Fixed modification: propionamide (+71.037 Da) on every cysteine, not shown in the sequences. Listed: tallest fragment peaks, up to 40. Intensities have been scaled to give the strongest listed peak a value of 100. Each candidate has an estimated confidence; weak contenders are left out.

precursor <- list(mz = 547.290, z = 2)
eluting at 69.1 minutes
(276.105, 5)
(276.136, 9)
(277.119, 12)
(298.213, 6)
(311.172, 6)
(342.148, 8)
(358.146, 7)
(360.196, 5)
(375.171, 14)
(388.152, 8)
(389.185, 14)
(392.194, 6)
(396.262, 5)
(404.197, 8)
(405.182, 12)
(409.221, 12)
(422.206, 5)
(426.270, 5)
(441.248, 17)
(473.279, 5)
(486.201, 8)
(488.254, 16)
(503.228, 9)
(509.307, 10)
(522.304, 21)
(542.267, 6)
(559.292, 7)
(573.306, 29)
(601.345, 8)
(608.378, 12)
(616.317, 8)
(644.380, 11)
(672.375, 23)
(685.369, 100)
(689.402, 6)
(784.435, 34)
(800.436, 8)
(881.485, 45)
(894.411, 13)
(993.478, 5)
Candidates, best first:
  ALLQM[+15.9949]VQQF (prob. 0.99)
Modified residues: oxidation on M5; Explained intensity: 26%; Backbone bonds with an ion: 5 of 8; Precursor neutral mass: 1092.565 Da; Order taken from the database: A1-L3, Q8-F9
Matched peaks:
| m/z | ion |
|---|---|
| 276.14 | y2-H2O |
| 277.12 | y2-NH3 |
| 298.21 | b3 |
| 405.18 | y3-NH3 |
| 422.21 | y3 |
| 426.27 | b4 |
| 509.31 | b5-CH4SO |
| 573.31 | b5 |
| 608.38 | b6-CH4SO |
| 644.38 | a6 |
| 672.38 | b6 |
| 800.44 | b7 |

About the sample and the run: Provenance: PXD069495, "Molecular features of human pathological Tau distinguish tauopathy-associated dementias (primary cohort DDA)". The sample under study is from Homo sapiens. Protease used: trypsin. The data come from timsTOF Pro.